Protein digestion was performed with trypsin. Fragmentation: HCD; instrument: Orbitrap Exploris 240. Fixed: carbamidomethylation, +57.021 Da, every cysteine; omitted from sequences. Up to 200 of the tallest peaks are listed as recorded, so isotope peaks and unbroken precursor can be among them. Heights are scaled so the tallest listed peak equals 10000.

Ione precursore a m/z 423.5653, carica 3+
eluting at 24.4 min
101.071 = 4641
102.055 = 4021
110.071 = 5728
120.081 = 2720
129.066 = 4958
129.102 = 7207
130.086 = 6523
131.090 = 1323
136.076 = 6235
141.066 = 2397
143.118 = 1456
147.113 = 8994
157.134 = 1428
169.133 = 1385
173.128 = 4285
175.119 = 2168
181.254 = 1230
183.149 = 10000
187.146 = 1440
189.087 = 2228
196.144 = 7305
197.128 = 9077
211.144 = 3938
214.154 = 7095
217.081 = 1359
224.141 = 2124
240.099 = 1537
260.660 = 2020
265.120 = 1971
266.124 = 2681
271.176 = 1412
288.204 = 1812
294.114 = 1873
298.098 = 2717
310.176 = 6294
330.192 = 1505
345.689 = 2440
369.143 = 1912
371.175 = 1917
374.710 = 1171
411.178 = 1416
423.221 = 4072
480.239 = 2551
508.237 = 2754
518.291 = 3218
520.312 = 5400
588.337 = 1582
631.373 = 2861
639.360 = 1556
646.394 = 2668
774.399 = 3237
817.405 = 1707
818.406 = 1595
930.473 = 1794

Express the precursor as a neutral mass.
It comes to 1267.674 Da, via (m/z − 1.00728) × 3.

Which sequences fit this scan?
  QLPLCHPIYK (confidence 0.99)

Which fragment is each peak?
y1 147.11
y1-H2O 129.10
a2 214.15
y1-NH3 130.09
y2 310.18
Imm-Y 136.08
Imm-H 110.07
y4 520.31
a1 101.07
int. PLCH 508.24
b2-H2O 224.14
y4++ 260.66
int. PLC 371.18
y6 817.41
y6 isotope 818.41
int. LCH 411.18
y1-NH3 isotope 131.09

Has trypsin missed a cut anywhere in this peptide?
None.

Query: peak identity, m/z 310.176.
The ion observed at m/z 310.176 is y2. It represents the last 2 residues (YK), charge 1+.

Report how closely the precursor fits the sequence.
The error is -0.5 ppm, given a calculated m/z of 423.5655.

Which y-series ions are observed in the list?
y1, y2, y4 and y6.